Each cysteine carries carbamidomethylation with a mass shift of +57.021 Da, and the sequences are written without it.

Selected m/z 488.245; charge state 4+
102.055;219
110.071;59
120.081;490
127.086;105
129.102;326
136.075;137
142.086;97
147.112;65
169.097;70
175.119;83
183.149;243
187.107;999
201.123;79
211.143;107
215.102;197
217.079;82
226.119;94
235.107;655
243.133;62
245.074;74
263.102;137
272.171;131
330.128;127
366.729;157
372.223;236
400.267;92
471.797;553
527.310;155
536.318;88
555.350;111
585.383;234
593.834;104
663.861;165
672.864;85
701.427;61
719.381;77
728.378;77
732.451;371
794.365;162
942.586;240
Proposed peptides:
#1 DVDFEGTDEPIFGKKPR [99%]
Modified residues: none
Calculated mass: 1948.9531 Da
From protein: Exosome RNA helicase MTR4 (MTREX, P42285)
Protein's organism: Homo sapiens
Precursor neutral mass: 1948.951 Da
Residues whose order the peaks leave open: D1-V2, F4-E5, G6-T7, P10-I11, G13-K14
Ions assigned:
- 187.107: a2
- 235.107: int(DF-CO)
- 471.797: y8^2
- 120.081: F immonium
- 732.451: y6
- 183.149: int(PI-CO)
- 942.586: y8
- 585.383: y5
- 102.055: E immonium
- 215.102: b2
- 663.861: y12-H2O^2
- 366.729: y6^2
- 527.310: y9-H2O^2
- 263.102: int(DF)
- 272.171: y2
- 330.128: b3
- 211.143: int(PI)
- 593.834: y10^2
- 400.267: y3
- 536.318: y9^2
- 672.864: y12^2
- 175.119: y1
- 217.079: int(TD)
- 728.378: y13-H2O^2

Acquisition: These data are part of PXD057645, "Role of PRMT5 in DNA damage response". Origin (species): Homo sapiens. The protein sample was treated with trypsin for digestion. The instrument was Orbitrap Exploris 240, and the fragmentation method was HCD.